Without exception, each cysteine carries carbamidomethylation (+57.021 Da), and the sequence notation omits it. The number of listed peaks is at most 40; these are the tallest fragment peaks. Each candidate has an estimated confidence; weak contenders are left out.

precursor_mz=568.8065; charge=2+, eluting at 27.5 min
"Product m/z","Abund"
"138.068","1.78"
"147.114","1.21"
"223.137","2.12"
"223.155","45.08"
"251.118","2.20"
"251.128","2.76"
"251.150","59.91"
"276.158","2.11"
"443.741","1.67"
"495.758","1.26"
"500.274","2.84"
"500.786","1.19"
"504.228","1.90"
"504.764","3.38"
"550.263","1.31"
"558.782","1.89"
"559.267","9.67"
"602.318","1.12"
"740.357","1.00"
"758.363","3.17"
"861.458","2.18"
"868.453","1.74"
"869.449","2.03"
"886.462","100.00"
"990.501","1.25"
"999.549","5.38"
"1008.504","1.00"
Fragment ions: y1 = 147.114 | y2 = 276.158 | y7 = 886.462 | y7^2+ = 443.741 | y8 = 999.549 | y8^2+ = 500.274 | b2 = 251.150 | b7 = 861.458 | b8 = 990.501 | b8^2+ = 495.758 | y7-H2O = 868.453 | y7-NH3 = 869.449 | a2 = 223.155 | internal PVREEE = 740.357
Hits:
* HIPVREEEK [0.98]
Precursor mass error: -0.1 ppm
Share of listed intensity explained: 87%
Protein: Pre-mRNA-splicing factor brr2 (brr2, Q9UT24)
Protein positions: 1064-1072

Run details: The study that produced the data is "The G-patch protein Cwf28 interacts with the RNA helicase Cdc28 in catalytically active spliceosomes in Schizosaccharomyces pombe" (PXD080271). Origin (species): Schizosaccharomyces pombe. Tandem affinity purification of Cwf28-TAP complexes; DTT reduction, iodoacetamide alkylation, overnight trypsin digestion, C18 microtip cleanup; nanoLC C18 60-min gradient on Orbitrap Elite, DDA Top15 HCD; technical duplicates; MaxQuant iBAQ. Sample details: strain: h- cwf28-TAP::KanMX4; genotype: Cwf28 C-terminally TAP-tagged; material: tandem affinity purification eluate from cells; treatment: bait: Cwf28-TAP; medium: YE + 5S, 32 °C; extract: tandem affinity purification, tryptic digest. Proteolysis: trypsin. Acquired on LTQ Orbitrap Elite with HCD.